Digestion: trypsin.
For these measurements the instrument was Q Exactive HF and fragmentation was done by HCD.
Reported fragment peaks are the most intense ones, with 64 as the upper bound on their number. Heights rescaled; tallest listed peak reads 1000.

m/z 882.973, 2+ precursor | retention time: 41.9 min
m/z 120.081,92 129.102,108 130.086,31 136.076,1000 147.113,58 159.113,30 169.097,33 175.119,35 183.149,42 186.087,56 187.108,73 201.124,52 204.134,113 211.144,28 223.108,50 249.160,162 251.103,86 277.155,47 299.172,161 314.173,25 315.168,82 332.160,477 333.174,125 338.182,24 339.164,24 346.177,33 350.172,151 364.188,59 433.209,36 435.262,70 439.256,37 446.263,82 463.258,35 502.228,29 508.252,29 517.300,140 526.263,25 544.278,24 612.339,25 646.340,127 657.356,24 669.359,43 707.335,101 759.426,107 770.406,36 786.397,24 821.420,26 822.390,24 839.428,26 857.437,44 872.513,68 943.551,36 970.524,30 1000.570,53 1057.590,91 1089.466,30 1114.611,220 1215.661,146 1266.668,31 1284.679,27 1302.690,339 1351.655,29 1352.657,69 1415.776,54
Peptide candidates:
  VSYISTGGGALLEAIEGK [99%]
Theoretical neutral mass: 1763.9305 Da
Intensity explained: 82%
Bond coverage: 16 of 17
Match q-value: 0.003
Precursor neutral mass: 1763.931 Da
Termini: one end was not made by the enzyme
Stretches of unproven order: V1-S2
Annotated peaks: y1-H2O+ = 129.102; y1-NH3+ = 130.086; imm. Y = 136.076; y1+ = 147.113; a2+ = 159.113; b2-H2O+ = 169.097; int(GGA) = 186.087; b2+ = 187.108; int(IS) = 201.124; y2+ = 204.134; int(SY-CO) = 223.108; int(YI-CO) = 249.160; int(SY) = 251.103; int(YI) = 277.155; int(GGAL) = 299.172; int(LEA) = 314.173; y3-H2O+ = 315.168; b3-H2O+ = 332.160; y3+ = 333.174; int(SYI-H2O) = 346.177; b3+ = 350.172; int(SYI) = 364.188; a4+ = 435.262; y4+ = 446.263; b4+ = 463.258; y5+ = 517.300; y6+ = 646.340; y7+ = 759.426; y8+ = 872.513; y9+ = 943.551; y10+ = 1000.570; y11+ = 1057.590; y12+ = 1114.611; y13+ = 1215.661; y14-H2O+ = 1284.679; y14+ = 1302.690; y15+ = 1415.776